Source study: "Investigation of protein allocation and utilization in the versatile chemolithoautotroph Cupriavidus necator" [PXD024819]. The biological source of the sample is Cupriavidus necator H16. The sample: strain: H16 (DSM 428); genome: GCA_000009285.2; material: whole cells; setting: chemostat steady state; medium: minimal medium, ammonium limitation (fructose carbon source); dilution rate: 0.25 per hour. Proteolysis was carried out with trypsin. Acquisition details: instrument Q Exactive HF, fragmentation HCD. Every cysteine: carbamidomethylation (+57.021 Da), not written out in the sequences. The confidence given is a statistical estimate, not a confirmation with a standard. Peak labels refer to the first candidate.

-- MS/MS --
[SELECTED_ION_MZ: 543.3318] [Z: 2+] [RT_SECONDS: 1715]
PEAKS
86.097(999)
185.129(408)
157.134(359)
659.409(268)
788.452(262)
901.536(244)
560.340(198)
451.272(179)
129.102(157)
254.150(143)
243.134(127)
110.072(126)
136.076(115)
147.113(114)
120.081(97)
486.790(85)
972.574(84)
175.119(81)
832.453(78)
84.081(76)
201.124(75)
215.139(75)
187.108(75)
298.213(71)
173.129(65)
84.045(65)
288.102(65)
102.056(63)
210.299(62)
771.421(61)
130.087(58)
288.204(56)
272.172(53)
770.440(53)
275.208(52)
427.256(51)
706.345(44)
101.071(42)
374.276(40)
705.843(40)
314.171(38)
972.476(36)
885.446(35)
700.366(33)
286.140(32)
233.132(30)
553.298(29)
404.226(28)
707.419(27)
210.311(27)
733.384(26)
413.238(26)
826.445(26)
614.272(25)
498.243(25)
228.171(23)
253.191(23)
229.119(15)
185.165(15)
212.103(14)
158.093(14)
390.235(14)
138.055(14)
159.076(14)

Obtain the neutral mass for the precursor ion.
In daltons, 1084.649, from (m/z − 1.00728) × 2.

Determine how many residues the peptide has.
The peptide has 10 residues.

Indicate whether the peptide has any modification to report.
Nope.

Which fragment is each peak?
147.113 y1; 275.208 y2; 374.276 y3; 560.340 y5; 659.409 y6; 788.452 y7; 901.536 y8; 451.272 y8^2; 972.574 y9; 486.790 y9^2; 185.129 b2; 298.213 b3; 427.256 b4; 129.102 y1-H2O; 130.087 y1-NH3; 770.440 y7-H2O; 771.421 y7-NH3; 157.134 a2; 201.124 internal EV-CO; 215.139 internal LE-CO; 228.171 internal VK; 229.119 internal EV; 243.134 internal LE; 286.140 internal EVG; 314.171 internal ALE; 413.238 internal ALEV; 84.045 imm. E-H2O; 84.081 imm. K-NH3; 86.097 imm. L/I; 102.056 imm. E

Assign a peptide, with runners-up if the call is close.
1) LALEVGEVKK	high, 99%

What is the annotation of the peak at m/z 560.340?
The m/z 560.340 peak is y5, meaning the last 5 residues (GEVKK), charge 1+.

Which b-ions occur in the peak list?
b2, b3 and b4.